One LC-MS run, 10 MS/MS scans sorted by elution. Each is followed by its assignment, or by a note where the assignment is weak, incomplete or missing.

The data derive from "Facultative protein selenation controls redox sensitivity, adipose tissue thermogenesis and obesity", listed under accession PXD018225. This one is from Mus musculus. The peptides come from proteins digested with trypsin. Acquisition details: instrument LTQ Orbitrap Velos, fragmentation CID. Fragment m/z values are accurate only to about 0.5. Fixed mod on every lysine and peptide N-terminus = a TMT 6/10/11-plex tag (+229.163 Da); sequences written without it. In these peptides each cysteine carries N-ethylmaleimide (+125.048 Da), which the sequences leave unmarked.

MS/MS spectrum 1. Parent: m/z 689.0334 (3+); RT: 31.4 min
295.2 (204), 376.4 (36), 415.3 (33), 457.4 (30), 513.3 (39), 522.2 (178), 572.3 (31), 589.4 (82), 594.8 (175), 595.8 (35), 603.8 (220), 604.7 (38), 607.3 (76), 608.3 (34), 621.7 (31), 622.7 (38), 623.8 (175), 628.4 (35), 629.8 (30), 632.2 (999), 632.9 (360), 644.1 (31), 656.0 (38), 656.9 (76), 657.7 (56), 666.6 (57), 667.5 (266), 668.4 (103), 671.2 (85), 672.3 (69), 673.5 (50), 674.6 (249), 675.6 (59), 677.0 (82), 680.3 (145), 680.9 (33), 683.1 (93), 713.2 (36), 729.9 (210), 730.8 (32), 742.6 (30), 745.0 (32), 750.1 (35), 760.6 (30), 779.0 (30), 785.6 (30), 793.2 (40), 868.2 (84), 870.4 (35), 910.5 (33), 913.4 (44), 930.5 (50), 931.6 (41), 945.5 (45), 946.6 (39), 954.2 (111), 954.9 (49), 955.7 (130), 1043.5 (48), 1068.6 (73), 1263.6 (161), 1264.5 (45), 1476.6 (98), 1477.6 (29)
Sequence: no confident match

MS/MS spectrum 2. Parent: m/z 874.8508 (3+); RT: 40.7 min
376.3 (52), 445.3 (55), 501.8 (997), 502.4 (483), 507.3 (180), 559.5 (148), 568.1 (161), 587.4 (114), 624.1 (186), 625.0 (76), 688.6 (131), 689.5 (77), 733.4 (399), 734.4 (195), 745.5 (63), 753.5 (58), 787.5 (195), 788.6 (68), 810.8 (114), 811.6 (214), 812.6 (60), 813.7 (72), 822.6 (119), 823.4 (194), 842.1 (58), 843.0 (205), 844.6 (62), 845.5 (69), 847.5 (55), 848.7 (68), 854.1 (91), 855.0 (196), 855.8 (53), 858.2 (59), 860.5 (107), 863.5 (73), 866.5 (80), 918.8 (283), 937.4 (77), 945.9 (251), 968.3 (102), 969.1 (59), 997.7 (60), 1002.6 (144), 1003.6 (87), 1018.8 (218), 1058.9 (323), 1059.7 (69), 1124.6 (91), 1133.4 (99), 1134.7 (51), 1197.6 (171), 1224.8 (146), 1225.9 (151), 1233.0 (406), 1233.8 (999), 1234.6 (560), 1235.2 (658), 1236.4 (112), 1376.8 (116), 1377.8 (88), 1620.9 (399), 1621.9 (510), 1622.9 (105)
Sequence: KTVPLHLEEDIRPEMK
Assignment confidence: high
Modified residues: only the fixed ones
Calculated monoisotopic mass: 2621.5183 Da
Source protein: Acyl-CoA desaturase 1 (Scd1, P13516)
Taxon: Mus musculus
Cleavage: one end was not made by the enzyme
Order not fixed by the main ion series: P4-L5, L7-E8, P13-E14
Fragment matches:
ion	m/z
y1+	376.3
y5++	445.3
y6++	501.8
y2+	507.3
a1+ or y7++	559.5
b6++	568.1
b1+	587.4
y8++	624.1
b2+ or y9++	688.6
y4+	733.4
y4+ isotope	734.4
b9++	753.5
b3+	787.5
b3+ isotope	788.6
b10++	810.8
y11++	813.7
b4-H2O+	866.5
y13++	918.8
b12++	945.9
y14++	968.3
b5+	997.7
y6+	1002.6
y6+ isotope	1003.6
y15++	1018.8
b14++	1058.9
b15++	1124.6
b6+	1134.7
b8+	1376.8
b8+ isotope	1377.8
b10+	1620.9

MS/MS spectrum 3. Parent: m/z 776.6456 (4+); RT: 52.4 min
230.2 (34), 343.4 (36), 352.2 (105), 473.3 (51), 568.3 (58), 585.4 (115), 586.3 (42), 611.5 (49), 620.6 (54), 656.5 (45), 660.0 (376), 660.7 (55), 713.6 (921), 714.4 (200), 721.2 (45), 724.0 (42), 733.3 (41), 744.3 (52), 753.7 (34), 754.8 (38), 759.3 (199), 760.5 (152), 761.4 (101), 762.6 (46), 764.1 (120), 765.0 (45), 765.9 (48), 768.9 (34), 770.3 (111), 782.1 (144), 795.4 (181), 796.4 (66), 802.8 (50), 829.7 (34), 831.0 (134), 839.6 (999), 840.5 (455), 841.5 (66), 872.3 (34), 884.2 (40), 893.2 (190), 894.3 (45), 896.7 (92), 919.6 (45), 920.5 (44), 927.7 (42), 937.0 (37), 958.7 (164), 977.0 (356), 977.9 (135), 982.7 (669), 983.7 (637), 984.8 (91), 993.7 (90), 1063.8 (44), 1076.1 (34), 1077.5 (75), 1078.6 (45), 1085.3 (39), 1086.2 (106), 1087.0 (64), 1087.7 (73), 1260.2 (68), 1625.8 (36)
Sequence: WCDKSDEDDWSKPLPPSER at M+1
Assignment confidence: high
Modified residues: only the fixed ones
Calculated monoisotopic mass: 3101.5373 Da
Source protein: ATP-dependent RNA helicase DDX3X (Ddx3x, Q62167)
Taxon: Mus musculus
Order not fixed by the main ion series: C2-D3, S5-D6, E7-D9, S11-K12, P13-L14, P15-E18
Fragment matches:
ion	m/z
y5-NH3+	568.3
y5+	585.4
y5+ isotope	586.3
y9-H2O++	611.5
y9++	620.6
b6++	660.0
y10++	713.6
b3+	759.3
b12+++	770.3
b8++ or y16+++	782.1
y7+	795.4
y7+ isotope	796.4
b9++	839.6
y13++	893.2
y18+++	896.7
b18+++	977.0
y15++	993.7

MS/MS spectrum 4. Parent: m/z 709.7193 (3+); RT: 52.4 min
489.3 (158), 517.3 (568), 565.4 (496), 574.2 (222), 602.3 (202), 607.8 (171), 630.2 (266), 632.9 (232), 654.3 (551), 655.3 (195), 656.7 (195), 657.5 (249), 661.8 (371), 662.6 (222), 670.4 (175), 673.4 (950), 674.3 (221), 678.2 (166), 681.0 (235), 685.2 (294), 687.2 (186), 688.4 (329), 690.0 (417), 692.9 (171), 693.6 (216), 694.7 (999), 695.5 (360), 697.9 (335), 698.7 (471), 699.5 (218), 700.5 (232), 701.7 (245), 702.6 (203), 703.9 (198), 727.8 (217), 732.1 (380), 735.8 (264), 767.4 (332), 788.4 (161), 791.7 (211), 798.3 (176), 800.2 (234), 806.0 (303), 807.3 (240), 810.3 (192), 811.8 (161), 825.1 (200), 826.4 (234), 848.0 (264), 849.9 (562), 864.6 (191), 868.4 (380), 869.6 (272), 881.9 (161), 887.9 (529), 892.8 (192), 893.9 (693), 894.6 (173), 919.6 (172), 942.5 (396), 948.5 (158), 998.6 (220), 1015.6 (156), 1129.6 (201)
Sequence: VASSVPVENFTIHGGLS(fo)R
Assignment confidence: fairly high
Modified residues: formylation on S17
Calculated monoisotopic mass: 2126.1323 Da
Source protein: 2-oxoglutarate dehydrogenase complex component E1 (Ogdh, Q60597)
Taxon: Mus musculus
Order not fixed by the main ion series: V1-A2, S3-V5, P6-E8, G14-L16, S17-R18
Fragment matches:
ion	m/z
y5+	517.3
y10++	565.4
y6+	654.3
y6+ isotope	655.3
b5+	673.4
b5+ isotope	674.3
b11++	681.0
precursor-H2O+++	703.9
y13++	727.8
y7+	767.4
b13++	806.0
y16++	864.6
y8+	868.4
b16++	919.6
b8+	998.6
y9+	1015.6
y10+	1129.6

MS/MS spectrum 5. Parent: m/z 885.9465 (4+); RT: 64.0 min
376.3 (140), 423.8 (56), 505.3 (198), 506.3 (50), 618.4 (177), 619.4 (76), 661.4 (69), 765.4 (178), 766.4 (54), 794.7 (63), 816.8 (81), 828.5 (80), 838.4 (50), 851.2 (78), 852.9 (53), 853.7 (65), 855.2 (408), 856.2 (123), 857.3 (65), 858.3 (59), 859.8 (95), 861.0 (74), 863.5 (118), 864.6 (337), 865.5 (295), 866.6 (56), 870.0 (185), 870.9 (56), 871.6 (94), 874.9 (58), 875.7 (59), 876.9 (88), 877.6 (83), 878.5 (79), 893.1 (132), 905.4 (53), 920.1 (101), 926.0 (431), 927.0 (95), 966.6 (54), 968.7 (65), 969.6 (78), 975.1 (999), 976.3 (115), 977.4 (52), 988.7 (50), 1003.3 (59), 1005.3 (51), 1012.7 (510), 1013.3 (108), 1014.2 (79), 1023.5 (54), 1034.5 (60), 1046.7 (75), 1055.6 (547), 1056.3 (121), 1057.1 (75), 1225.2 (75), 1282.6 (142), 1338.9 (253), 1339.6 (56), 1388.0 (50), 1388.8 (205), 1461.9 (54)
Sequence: RIPHIPGTLEDEEEEEDNDDIVM(ox)LEK at M+1
Assignment confidence: medium
Next best: RIPHIPGTLEDEEEEEDN(deam)DDIVM(ox)LEK - very low
Source protein: Lon protease homolog 2, peroxisomal (Lonp2, Q9DBN5)
Taxon: Mus musculus
Fragment matches (top candidate):
ion	m/z
y1+	376.3
y2+	505.3
y2+ isotope	506.3
y3+	618.4
y3+ isotope	619.4
y9++	661.4
y4+	765.4
y4+ isotope	766.4
b19+++	816.8
b5-H2O+	828.5
b20+++	855.2
y5+	864.6
b21+++	893.1
b22+++	926.0
b23+++	975.1
b24+++	1012.7
b25+++	1055.6
b21++ or y21-H2O++	1338.9
b23++	1461.9

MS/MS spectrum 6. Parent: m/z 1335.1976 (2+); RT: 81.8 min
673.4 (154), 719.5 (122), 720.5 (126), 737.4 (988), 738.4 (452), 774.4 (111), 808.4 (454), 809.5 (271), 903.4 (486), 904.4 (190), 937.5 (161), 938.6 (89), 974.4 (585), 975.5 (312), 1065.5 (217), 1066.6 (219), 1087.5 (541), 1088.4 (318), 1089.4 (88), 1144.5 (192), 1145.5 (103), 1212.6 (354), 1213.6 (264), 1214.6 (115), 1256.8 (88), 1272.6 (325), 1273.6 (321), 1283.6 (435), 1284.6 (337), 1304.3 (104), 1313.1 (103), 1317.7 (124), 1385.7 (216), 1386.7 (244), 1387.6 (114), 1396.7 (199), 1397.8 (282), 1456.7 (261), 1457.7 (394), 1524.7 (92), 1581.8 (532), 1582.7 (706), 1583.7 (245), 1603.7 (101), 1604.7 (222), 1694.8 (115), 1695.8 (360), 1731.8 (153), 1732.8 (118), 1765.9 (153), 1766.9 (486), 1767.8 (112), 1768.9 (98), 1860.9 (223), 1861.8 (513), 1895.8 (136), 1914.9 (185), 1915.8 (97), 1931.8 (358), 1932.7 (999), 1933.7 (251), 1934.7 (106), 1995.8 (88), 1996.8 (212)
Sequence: AENETEALGQLAFQEAPPGTLPR at M+1
Assignment confidence: fairly high
Modified residues: only the fixed ones
Calculated monoisotopic mass: 2667.3707 Da
Source protein: Kelch domain-containing protein 7A (Klhdc7a, A2APT9)
Taxon: Mus musculus
Order not fixed by the main ion series: A1-E4, P17-R23
Fragment matches:
ion	m/z
b4+	673.4
y7+	737.4
y7+ isotope	738.4
b5+	774.4
y8+	808.4
y8+ isotope	809.5
b6+	903.4
b6+ isotope	904.4
y9+	937.5
y9+ isotope	938.6
b7+	974.4
b7+ isotope	975.5
y10+	1065.5
b8+	1087.5
b8+ isotope	1088.4
b9+	1144.5
b9+ isotope	1145.5
y11+	1212.6
y11+ isotope	1213.6
b10+	1272.6
b10+ isotope	1273.6
y12+	1283.6
y12+ isotope	1284.6
b11+	1385.7
y13+	1396.7
b12+	1456.7
y14+	1524.7
y15+	1581.8
b13+	1603.7
y16+	1694.8
b14+	1731.8
b14+ isotope	1732.8
y17+	1765.9
b15+	1860.9
b16-NH3+	1914.9
b16-NH3+ isotope	1915.8
b16+	1931.8

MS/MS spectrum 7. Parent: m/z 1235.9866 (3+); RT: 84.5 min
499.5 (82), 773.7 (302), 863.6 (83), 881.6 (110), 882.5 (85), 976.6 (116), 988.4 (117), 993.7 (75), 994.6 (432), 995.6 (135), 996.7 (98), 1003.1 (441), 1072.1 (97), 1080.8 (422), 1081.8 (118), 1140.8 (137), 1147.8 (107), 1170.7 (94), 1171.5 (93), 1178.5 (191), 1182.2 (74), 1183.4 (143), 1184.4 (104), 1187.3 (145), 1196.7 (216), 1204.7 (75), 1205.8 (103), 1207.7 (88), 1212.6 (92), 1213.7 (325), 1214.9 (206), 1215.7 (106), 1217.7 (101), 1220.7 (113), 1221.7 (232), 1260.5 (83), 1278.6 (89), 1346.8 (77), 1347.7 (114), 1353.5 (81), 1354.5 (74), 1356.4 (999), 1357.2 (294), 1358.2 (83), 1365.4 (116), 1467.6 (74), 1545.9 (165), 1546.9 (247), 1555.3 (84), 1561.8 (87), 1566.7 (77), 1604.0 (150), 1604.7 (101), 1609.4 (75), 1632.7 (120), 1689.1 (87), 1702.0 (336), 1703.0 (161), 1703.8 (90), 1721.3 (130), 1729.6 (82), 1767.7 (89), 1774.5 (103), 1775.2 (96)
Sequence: VLGPPTSIPPKPPGPVTMDSESEEMLAADQR at M+1
Assignment confidence: fairly high
Modified residues: only the fixed ones
Calculated monoisotopic mass: 3703.9207 Da
Source protein: FK506-binding protein 15 (Fkbp15, Q6P9Q6)
Taxon: Mus musculus
Order not fixed by the main ion series: P5-S7, P9-K11, P12-D19, E21-D29, Q30-R31
Fragment matches:
ion	m/z
b3+	499.5
b11++	773.7
b7-H2O+	863.6
b7+	881.6
b8-H2O+	976.6
b8+	994.6
b8+ isotope	995.6
y20++	1080.8
b19++ or b10-H2O+	1170.7
b20++	1213.7
y11-H2O+	1260.5
y11+	1278.6
y23++	1356.4
y12+	1365.4
b11+	1545.9
y27++	1555.3
y28++	1604.0
y29++	1632.7
y30++	1689.1
b29++	1702.0

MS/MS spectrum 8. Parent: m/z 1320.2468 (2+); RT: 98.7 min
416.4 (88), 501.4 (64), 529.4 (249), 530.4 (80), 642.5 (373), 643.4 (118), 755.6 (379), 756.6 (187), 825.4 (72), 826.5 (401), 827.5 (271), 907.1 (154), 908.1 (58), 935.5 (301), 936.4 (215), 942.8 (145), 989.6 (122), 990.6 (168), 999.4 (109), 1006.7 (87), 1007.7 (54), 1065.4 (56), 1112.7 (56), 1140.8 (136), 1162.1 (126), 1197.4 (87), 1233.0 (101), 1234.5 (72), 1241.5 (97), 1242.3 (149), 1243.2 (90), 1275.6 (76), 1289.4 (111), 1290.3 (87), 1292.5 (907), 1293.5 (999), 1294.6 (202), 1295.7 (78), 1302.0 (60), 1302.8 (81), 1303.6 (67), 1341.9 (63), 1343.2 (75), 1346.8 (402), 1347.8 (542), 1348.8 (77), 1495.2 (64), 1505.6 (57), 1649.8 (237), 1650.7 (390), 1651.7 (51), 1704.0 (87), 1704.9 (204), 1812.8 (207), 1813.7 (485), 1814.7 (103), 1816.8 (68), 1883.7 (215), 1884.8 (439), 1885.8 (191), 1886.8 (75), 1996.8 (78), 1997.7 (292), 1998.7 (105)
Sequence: SVLLLAYKPMEGNFEEIAR at M+1
Assignment confidence: high
Modified residues: only the fixed ones
Calculated monoisotopic mass: 2637.4606 Da
Source protein: DNA damage-binding protein 1 (Ddb1, Q3U1J4)
Taxon: Mus musculus
Order not fixed by the main ion series: P9-E11, G12-E16, A18-R19
Fragment matches:
ion	m/z
b2+	416.4
a3+	501.4
b3+	529.4
b3+ isotope	530.4
b4+	642.5
b4+ isotope	643.4
b5+	755.6
b5+ isotope	756.6
y12++	825.4
b6+	826.5
b6+ isotope	827.5
y13++	907.1
y8+	935.5
y8+ isotope	936.4
y14++	942.8
b7+	989.6
y15++	999.4
b16++	1140.8
y18++	1162.1
b17++	1197.4
y11-NH3+	1275.6
y11+	1292.5
b8+	1346.8
y12+	1649.8
b11+	1704.0
y13+	1812.8
y14+	1883.7
y15+	1996.8

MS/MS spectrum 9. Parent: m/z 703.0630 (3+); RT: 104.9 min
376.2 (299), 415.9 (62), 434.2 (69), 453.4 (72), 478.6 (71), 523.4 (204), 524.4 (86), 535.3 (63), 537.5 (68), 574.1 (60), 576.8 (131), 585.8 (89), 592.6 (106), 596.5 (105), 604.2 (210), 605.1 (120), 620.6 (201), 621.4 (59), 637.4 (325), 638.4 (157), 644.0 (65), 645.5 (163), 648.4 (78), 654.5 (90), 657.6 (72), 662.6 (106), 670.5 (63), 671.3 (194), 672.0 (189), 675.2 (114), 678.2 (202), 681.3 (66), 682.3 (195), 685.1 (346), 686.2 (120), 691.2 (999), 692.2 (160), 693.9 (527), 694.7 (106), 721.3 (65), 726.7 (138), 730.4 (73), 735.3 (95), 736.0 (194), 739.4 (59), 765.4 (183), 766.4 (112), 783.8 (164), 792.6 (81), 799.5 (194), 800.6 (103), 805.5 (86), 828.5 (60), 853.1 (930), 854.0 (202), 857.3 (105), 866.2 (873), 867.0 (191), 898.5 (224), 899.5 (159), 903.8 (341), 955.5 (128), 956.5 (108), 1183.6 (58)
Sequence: LTLLEVGCGTGANFK at M+1
Assignment confidence: medium
Next best: LTLLEVGCGTGAN(deam)FK - very low
Fragment matches (top candidate):
ion	m/z
y1+	376.2
y7-H2O++	453.4
y2+	523.4
y2+ isotope	524.4
b8++	592.6
y3+	637.4
y3+ isotope	638.4
y10++	654.5
b4+	670.5
b10++	671.3
b12++	735.3
y5+	765.4
y5+ isotope	766.4
b13++	792.6
b5+	799.5
b5+ isotope	800.6
b14++	866.2
b6+	898.5
b6+ isotope	899.5
b7+	955.5
b8+	1183.6

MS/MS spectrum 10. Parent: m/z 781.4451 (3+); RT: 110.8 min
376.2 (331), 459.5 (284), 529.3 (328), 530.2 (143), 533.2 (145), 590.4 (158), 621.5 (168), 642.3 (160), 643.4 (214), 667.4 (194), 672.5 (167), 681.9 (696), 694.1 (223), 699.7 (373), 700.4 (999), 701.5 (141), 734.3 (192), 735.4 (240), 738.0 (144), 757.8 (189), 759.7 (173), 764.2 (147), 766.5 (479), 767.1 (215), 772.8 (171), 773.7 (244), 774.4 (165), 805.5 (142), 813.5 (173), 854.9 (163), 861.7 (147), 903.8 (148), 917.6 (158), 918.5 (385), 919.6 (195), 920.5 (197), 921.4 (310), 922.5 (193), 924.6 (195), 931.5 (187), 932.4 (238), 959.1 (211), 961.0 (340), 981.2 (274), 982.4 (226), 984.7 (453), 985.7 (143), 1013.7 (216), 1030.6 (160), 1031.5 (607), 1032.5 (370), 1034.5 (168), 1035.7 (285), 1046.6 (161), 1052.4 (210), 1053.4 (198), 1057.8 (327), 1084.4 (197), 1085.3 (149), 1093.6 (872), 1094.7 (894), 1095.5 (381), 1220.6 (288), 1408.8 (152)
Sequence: no confident match